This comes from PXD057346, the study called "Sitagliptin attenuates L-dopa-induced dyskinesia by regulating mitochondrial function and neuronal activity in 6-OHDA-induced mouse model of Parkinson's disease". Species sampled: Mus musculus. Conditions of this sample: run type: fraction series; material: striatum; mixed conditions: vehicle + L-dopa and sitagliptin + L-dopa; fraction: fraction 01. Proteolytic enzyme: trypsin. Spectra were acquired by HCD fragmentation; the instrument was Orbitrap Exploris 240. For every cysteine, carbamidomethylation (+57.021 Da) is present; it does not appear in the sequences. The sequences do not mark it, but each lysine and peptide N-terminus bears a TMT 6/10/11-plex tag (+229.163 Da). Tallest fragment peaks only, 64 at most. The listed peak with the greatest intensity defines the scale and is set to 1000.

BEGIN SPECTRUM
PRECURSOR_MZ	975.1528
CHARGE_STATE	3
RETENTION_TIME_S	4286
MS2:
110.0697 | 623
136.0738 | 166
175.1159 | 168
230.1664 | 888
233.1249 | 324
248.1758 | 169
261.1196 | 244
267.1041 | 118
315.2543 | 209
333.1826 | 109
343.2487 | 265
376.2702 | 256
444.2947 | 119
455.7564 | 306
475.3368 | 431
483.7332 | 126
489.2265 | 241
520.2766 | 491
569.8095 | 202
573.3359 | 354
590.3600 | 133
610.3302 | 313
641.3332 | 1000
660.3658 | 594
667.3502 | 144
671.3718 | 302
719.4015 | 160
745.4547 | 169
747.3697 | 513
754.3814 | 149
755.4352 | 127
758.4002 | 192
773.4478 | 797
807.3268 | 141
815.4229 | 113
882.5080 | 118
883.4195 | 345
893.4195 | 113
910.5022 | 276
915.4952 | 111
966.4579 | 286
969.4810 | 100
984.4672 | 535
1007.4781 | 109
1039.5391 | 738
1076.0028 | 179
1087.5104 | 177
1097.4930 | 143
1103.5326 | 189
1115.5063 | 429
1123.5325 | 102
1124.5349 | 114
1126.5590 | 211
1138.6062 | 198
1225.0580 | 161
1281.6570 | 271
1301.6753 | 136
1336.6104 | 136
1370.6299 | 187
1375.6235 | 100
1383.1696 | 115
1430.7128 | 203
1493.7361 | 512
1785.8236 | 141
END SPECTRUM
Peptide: LTESLHEVYEPDWYGREDVK [0.99]
Error: -15.0 ppm
Explained intensity: 68%
Backbone bonds with an ion: 15 of 19
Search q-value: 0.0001
Neutral mass: 2922.437 Da
Fragment assignments: 110.0697 immonium H, 136.0738 immonium Y, 230.1664 whole tag, 267.1041 internal-HE, 315.2543 a1, 343.2487 b1, 376.2702 y1, 444.2947 b2, 455.7564 b6^2, 475.3368 y2, 489.2265 internal-VYEP, 520.2766 b7^2, 569.8095 b8^2, 573.3359 b3, 590.3600 y3, 641.3332 y8^2, 660.3658 b4, 719.4015 y4, 745.4547 a5, 747.3697 y10^2, 755.4352 b5-H2O, 773.4478 b5, 882.5080 a6, 893.4195 y12^2, 910.5022 b6, 915.4952 y6-NH3, 969.4810 precursor-NH3^3, 1007.4781 y14^2, 1039.5391 b7, 1076.0028 y15^2, 1123.5325 y16-H2O^2, 1138.6062 b8, 1225.0580 b18^2, 1281.6570 y8, 1301.6753 b9, 1430.7128 b10, 1493.7361 y10, 1785.8236 y12